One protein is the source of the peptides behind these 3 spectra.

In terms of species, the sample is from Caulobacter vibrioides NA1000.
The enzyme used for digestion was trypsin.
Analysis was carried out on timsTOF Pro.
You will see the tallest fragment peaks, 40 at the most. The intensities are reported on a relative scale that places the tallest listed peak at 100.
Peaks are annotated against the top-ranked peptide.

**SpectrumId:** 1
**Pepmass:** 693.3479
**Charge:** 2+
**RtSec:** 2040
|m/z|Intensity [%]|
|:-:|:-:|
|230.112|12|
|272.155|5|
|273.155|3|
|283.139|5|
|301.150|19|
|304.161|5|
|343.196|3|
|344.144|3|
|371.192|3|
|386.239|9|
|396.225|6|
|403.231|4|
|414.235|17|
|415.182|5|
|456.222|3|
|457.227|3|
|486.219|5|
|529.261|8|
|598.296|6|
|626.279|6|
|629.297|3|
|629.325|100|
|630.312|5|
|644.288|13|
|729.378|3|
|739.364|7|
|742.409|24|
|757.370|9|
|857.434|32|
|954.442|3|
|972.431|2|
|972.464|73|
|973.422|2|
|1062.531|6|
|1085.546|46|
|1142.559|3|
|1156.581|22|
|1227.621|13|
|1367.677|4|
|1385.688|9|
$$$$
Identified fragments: 304.161 = y2 +ER, 403.231 = y3 +V, 629.325 = y5 +PE, 742.409 = y6 +L, 857.434 = y7 +D, 972.464 = y8 +D, 1085.546 = y9 +L, 1156.581 = y10 +A, 1227.621 = y11 +A, 230.112 = b3 +SAA, 301.150 = b4 +A, 414.235 = b5 +L, 529.261 = b6 +D, 644.288 = b7 +D, 757.370 = b8 +L, 283.139 = b4-H2O, 396.225 = b5-H2O, 626.279 = b7-H2O, 739.364 = b8-H2O, 273.155 = a4, 386.239 = a5, 729.378 = a8, 1385.688 = p, 344.144 = internal LDD, 371.192 = internal AALD, 415.182 = internal ALDD, 457.227 = internal LDDL
Sequences that fit:
* SAAALDDLPEVER	0.99

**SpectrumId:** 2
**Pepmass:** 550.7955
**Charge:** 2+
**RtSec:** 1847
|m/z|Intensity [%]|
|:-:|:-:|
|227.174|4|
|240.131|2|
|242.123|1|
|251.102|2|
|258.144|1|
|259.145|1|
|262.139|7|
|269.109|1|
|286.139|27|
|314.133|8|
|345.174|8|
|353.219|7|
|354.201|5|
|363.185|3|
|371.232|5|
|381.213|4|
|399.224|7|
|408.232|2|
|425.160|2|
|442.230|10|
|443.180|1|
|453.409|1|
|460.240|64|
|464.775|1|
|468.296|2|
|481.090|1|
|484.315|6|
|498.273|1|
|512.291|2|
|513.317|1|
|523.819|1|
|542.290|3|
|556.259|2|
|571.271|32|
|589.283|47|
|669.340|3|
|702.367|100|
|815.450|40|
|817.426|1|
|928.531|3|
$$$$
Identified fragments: 262.139 = y2 +DK, 363.185 = y3 +T, 460.240 = y4 +P, 589.283 = y5 +E, 702.367 = y6 +I, 815.450 = y7 +L, 408.232 = y7++, 928.531 = y8 +L, 464.775 = y8++, 286.139 = b3 +GDL, 399.224 = b4 +L, 345.174 = y3-H2O, 442.230 = y4-H2O, 571.271 = y5-H2O, 381.213 = b4-H2O, 258.144 = a3, 542.290 = p-NH3++, 227.174 = internal LL, 314.133 = internal PTD, 443.180 = internal EPTD
Sequences that fit:
* GDLLIEPTDK	0.99

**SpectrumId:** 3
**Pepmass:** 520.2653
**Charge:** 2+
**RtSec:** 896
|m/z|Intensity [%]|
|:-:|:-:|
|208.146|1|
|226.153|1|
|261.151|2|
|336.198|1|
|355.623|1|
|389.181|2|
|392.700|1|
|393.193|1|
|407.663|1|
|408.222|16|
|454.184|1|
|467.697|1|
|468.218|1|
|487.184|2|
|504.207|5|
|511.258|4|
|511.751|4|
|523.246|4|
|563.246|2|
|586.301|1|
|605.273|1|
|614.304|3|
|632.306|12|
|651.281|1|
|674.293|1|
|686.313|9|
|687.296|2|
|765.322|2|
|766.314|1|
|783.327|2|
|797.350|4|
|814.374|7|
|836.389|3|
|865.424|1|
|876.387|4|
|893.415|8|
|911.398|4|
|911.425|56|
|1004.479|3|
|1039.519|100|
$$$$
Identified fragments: 261.151 = y3 +GGK, 408.222 = y4 +F, 523.246 = y5 +D, 686.313 = y6 +Y, 814.374 = y7 +Q, 911.425 = y8 +P, 226.153 = b2 +KP, 632.306 = b5 +QYD, 836.389 = b7 +FG, 893.415 = b8 +G, 797.350 = y7-NH3, 208.146 = b2-H2O, 336.198 = b3-H2O, 614.304 = b5-H2O, 876.387 = b8-NH3, 511.258 = p-H2O++, 511.751 = p-NH3++, 1039.519 = p, 389.181 = internal PQY, 504.207 = internal PQYD
Sequences that fit:
* KPQYDFGGK	0.99

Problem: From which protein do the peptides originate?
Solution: TonB-dependent receptor (CCNA_01042, A0A0H3C705).

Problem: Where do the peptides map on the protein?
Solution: SAAALDDLPEVER (122-134), KPQYDFGGK (161-169), GDLLIEPTDK (228-237).

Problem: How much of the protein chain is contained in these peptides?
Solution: Coverage = 32/831 residues = 4%.